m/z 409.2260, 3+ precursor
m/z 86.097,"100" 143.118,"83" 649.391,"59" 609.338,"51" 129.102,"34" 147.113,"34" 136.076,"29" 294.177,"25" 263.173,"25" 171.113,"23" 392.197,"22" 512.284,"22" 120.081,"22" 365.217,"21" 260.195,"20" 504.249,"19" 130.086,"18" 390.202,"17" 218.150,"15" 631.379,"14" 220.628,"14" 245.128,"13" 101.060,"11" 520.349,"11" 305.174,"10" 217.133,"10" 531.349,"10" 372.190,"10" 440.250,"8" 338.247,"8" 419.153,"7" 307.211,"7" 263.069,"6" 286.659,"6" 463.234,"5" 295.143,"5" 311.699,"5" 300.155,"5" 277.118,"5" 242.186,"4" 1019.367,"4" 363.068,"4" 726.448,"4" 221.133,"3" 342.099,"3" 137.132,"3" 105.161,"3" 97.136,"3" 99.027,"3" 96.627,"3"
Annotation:
y_1 +K: 147.113
y_2 +A: 218.150
y_3 +F: 365.217
y_4 +F: 512.284
y_5 +P: 609.338
y_5^2: 305.174
b_2 +LK: 242.186
b_4 +DM(+15.99): 504.249
y_1-H2O: 129.102
y_1-NH3: 130.086
b_4-CH4SO: 440.250
internal PFF: 392.197
internal PFFA: 463.234
Imm-L/I: 86.097
Imm-F: 120.081
Match: LKDM(+15.99)LPFFAK (secure, 99%)
Mods: oxidation on M4
Molecular formula: C59H92N12O14S
Calculated monoisotopic mass: 1224.6577 Da
Precursor error: -1.2 ppm
Intensity explained: 46%
Cleavages seen: 7 of 9
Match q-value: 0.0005
Organism: Flavobacterium johnsoniae

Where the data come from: Origin (species): Flavobacterium johnsoniae. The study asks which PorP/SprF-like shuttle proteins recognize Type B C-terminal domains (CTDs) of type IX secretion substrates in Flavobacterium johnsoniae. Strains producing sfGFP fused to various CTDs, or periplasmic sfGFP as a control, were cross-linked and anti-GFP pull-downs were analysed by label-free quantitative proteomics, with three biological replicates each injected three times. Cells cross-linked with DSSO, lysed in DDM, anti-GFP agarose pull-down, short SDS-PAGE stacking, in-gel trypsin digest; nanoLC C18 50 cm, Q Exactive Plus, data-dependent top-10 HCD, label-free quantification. The digest was prepared with trypsin. Mass spectrometer: Q Exactive Plus. The peak lists were processed by MaxQuant, which moves fragments of known charge to their 1+ m/z.